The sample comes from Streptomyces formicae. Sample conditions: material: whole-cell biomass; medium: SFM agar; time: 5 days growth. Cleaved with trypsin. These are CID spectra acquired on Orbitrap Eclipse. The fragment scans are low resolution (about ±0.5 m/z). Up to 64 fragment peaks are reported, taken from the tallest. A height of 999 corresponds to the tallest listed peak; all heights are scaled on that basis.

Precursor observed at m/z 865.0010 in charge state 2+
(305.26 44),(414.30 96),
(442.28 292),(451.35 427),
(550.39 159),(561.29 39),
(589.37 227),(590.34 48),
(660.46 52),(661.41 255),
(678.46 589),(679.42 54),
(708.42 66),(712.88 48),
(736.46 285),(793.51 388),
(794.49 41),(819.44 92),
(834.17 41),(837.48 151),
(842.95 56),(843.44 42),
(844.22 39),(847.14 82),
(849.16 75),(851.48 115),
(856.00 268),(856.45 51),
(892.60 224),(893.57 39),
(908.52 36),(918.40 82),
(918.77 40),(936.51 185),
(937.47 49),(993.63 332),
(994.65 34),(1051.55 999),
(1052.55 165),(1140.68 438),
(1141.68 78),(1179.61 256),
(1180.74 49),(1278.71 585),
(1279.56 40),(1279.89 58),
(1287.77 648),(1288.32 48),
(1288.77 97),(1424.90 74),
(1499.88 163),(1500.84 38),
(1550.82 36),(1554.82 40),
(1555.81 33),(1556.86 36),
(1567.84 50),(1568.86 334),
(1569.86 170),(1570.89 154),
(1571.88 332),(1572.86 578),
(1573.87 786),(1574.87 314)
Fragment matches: y_1 451.35; y_2 550.39; y_3 678.46; y_4 793.51; y_5 892.60; y_6 993.63; y_7 1140.68; y_8 1287.77; b_1 442.28; b_2 589.37; b_3 736.46; b_4 837.48; b_5 936.51; b_6 1051.55; b_7 1179.61; b_8 1278.71; y_3-H2O 660.46; y_3-NH3 661.41; b_4-H2O 819.44; b_5-H2O 918.40; a_1 414.30; a_2 561.29; a_3 708.42; a_5 908.52; prec-H2O^2 856.00; b_2 isotope 590.34; y_3 isotope 679.42; y_4 isotope 794.49; y_5 isotope 893.57; b_5 isotope 937.47; y_6 isotope 994.65; b_6 isotope 1052.55; y_7 isotope 1141.68; b_7 isotope 1180.74; b_8 isotope 1279.56
Best match: [TMTpro]-HFFTVDQVK[TMTpro]
Probability: 99%
Competing matches: nothing close
Elemental formula: C69[13C]14H127N15[15N]4O20
Theoretical neutral mass: 1727.9856 Da
Precursor mass error: +1.1 ppm
Intensity explained: 66%
Bond coverage: 8 of 8
Precursor neutral mass: 1727.987 Da